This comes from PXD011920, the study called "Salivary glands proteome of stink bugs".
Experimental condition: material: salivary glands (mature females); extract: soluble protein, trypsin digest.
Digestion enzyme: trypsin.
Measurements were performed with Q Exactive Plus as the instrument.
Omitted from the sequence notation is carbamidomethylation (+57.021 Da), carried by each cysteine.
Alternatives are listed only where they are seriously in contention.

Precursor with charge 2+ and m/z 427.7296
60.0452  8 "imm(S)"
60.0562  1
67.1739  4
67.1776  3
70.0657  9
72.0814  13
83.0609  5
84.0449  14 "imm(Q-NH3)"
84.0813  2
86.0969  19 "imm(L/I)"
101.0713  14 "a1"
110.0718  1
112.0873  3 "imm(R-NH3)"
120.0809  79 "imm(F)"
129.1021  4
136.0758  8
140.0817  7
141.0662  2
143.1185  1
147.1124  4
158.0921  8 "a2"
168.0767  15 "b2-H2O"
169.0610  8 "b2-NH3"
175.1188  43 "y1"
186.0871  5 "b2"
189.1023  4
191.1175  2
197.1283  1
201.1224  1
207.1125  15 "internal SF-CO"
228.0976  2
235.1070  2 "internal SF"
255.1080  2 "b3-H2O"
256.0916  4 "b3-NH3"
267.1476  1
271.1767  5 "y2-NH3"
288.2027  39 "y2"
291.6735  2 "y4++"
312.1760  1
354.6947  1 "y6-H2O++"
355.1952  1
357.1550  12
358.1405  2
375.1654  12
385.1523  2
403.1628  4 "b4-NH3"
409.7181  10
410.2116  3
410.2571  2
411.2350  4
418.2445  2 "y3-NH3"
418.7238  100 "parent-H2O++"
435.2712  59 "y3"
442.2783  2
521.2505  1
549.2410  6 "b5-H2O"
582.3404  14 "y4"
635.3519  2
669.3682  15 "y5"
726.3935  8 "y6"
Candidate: QGSFFLR
Certainty: 0.99
Close rivals: n/a
Theoretical neutral mass: 853.4446 Da
Mass error: +0.0 ppm
Intensity explained: 79%
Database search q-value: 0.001
Order taken from the database: none